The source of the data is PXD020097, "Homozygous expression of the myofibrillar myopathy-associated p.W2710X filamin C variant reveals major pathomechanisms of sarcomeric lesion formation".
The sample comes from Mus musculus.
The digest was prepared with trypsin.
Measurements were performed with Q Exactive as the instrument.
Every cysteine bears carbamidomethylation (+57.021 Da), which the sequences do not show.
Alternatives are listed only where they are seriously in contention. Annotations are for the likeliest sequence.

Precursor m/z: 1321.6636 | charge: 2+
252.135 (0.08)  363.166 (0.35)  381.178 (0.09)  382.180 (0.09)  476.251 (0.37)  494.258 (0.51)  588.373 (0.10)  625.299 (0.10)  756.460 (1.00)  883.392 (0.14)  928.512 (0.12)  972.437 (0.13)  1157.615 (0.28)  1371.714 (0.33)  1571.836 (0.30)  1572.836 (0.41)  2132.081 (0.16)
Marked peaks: 588.373: y5 | 756.460: y7 +PA | 928.512: y9 +GD | 1157.615: y11 +TQ | 1371.714: y13 +DV | 1571.836: y15 +SI | 972.437: b9 | 381.178: b4-H2O | 494.258: b5-H2O | 625.299: b6-H2O | 883.392: b8-H2O | 1572.836: y15 iso1
Proposed peptide: EPATIMEEAVSIDVTQGDPATLQVK
Match confidence: highly likely, 90%
PTMs: none
Formula: C113H188N28O42S
Monoisotopic mass: 2641.3157 Da
Intensity explained: 77%
Backbone bonds with an ion: 7 of 24
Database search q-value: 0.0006
Taxon: Mus musculus